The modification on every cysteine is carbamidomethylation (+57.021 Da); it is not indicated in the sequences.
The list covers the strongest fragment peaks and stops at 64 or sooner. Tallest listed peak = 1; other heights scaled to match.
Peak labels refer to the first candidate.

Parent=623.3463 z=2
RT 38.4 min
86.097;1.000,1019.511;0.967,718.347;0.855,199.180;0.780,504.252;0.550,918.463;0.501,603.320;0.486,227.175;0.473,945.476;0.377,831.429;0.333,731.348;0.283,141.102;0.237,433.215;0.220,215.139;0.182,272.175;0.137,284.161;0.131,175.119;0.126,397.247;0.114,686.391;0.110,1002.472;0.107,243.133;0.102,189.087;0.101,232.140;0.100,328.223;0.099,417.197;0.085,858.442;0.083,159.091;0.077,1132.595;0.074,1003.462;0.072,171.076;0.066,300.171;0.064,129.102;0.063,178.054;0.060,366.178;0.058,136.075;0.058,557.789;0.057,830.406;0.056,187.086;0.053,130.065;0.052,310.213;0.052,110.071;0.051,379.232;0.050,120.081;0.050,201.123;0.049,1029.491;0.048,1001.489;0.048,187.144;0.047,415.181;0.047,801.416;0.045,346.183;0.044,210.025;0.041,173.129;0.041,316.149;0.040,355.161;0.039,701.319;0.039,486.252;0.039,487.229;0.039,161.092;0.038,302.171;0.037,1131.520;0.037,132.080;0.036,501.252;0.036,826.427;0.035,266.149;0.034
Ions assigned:
- 175.119: y(1)
- 232.140: y(2)
- 346.183: y(3)
- 433.215: y(4)
- 504.252: y(5)
- 603.320: y(6)
- 718.347: y(7)
- 831.429: y(8)
- 918.463: y(9)
- 1019.511: y(10)
- 1132.595: y(11)
- 227.175: b(2)
- 328.223: b(3)
- 487.229: y(5)-NH3
- 701.319: y(7)-NH3
- 501.252: y(10)-H2O++
- 310.213: b(3)-H2O
- 397.247: b(4)-H2O
- 199.180: a(2)
- 161.092: internal TS-CO
- 171.076: internal TS-H2O
- 173.129: internal SL-CO
- 187.144: internal LT-CO
- 189.087: internal TS
- 201.123: internal SL
- 215.139: internal LT
- 284.161: internal LTS-H2O
- 302.171: internal LTS
- 316.149: internal SLD
- 417.197: internal TSLD
- 86.097: immonium L/I
Candidates:
1. LLTSLDVASNGR, probability 99%
Theoretical neutral mass: 1244.6725 Da
Explained intensity: 74%
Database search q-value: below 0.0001
From protein: Monooxygenase (RAM_07135, A0A9R0NSQ1)
Organism: Amycolatopsis mediterranei
Precursor neutral mass: 1244.678 Da
Order taken from the database: none

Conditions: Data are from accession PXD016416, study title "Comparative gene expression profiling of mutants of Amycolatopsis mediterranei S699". The sample was prepared from Amycolatopsis mediterranei S699. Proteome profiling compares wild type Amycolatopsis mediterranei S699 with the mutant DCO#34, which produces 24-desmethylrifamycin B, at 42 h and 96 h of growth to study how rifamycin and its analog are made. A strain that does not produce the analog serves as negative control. Experimental condition: material: cells. Proteolysis: trypsin. Note that the instrument was Q Exactive.